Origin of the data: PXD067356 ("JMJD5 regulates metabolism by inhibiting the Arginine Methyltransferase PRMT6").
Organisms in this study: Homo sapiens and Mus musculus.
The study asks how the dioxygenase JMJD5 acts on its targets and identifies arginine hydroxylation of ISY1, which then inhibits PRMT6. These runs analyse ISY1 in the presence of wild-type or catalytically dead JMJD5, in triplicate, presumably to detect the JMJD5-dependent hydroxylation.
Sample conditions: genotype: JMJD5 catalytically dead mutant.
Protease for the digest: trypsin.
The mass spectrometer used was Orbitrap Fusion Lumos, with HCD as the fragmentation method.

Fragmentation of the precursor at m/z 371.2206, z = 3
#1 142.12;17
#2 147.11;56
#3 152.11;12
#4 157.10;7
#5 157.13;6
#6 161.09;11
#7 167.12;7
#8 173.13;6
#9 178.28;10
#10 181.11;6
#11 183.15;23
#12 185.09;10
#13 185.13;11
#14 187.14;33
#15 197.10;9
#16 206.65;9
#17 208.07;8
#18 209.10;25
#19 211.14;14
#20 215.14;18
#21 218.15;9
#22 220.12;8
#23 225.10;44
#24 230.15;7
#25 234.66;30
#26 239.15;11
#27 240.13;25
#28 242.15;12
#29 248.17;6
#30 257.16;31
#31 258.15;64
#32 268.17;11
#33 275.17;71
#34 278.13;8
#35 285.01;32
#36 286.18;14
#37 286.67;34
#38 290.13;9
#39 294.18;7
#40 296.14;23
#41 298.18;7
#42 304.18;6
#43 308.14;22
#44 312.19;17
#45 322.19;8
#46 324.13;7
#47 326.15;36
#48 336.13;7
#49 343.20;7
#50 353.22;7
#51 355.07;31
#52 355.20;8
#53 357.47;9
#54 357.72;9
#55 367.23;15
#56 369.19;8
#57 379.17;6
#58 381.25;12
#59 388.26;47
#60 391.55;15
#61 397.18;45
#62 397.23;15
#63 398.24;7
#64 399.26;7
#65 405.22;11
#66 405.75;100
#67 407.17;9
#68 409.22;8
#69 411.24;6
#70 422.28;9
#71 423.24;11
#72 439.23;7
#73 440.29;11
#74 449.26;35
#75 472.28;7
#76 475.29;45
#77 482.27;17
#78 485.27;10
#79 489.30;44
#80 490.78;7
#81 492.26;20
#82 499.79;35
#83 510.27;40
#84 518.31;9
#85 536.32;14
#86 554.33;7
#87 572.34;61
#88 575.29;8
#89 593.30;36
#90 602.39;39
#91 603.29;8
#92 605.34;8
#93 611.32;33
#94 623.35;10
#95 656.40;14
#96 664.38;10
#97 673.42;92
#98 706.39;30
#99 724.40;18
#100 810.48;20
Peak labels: 147.11 y1 | 275.17 y2 | 388.26 y3 | 489.30 y4 | 602.39 y5 | 673.42 y6 | 810.48 y7 | 405.75 y7++ | 449.26 y8++ | 499.79 y9++ | 215.14 b2 | 439.23 b4 | 220.12 b4++ | 510.27 b5 | 623.35 b6 | 724.40 b7 | 257.16 y2-H2O | 258.15 y2-NH3 | 472.28 y4-NH3 | 656.40 y6-NH3 | 397.23 y7-NH3++ | 490.78 y9-H2O++ | 492.26 b5-H2O | 605.34 b6-H2O | 706.39 b7-H2O | 187.14 a2 | 411.24 a4 | 482.27 a5 | 157.13 int. AI-CO | 181.11 int. HA-CO | 185.13 int. AI | 197.10 int. SH-CO | 209.10 int. HA | 225.10 int. SH | 242.15 int. LQ | 268.17 int. AIT-H2O | 278.13 int. SHA-H2O | 286.18 int. AIT | 296.14 int. SHA | 308.14 int. TSH-H2O | 322.19 int. HAI | 326.15 int. TSH | 343.20 int. TLQ | 397.18 int. TSHA | 399.26 int. AITL | 409.22 int. SHAI | 423.24 int. HAIT
Candidate: LTSHAITLQK
Confidence in the match: 99%
Calculated mass: 1110.6397 Da | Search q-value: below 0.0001 | Protein match: MLX-interacting protein (MLXIP, Q9HAP2) | Location: 752-761 | Protein's organism: Homo sapiens | Order not fixed by the main ion series: none